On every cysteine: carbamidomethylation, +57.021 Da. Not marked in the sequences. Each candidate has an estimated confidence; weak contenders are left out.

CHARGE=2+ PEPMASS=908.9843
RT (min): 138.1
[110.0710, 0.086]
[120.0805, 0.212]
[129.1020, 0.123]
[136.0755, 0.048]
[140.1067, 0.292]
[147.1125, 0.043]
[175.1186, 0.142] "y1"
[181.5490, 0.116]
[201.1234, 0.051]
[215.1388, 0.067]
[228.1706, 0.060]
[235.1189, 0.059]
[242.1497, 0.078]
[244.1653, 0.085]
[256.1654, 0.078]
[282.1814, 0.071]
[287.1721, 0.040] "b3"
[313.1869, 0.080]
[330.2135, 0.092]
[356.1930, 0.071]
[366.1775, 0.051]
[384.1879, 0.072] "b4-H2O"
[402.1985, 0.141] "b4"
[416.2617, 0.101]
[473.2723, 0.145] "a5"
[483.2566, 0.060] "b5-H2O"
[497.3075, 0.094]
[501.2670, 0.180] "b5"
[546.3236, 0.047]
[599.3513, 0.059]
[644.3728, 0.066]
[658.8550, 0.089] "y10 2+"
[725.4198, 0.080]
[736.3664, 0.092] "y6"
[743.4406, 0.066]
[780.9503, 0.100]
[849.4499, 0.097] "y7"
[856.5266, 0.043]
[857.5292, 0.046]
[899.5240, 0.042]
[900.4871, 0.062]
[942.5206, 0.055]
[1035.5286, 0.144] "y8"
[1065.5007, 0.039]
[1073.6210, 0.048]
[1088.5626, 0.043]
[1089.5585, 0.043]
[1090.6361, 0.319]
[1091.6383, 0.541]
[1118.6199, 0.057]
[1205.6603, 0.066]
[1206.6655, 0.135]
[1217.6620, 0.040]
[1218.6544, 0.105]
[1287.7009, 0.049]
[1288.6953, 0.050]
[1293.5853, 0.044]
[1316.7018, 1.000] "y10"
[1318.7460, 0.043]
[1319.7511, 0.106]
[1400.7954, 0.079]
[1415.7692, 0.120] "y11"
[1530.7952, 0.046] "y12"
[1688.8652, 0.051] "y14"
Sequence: KGTDVPK[Propionyl]WISIMTER
How sure: strong, 90%
Calculated monoisotopic mass: 1815.9553 Da; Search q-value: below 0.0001; Measured neutral mass: 1815.954 Da; Order not fixed by the main ion series: G2-T3, P6-K7, S10-E14

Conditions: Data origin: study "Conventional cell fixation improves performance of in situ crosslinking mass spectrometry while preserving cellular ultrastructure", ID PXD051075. Organisms in this study: Escherichia coli and Homo sapiens. Sample details: strain: A549; material: cells; treatment: 4% formaldehyde fixation; dose: 1 mM labeling reagent; time: 30 min labeling; medium: Ham's F-12K with 10% FBS. The sample was digested using trypsin. The instrument in this experiment was Orbitrap Eclipse; ions were fragmented by HCD.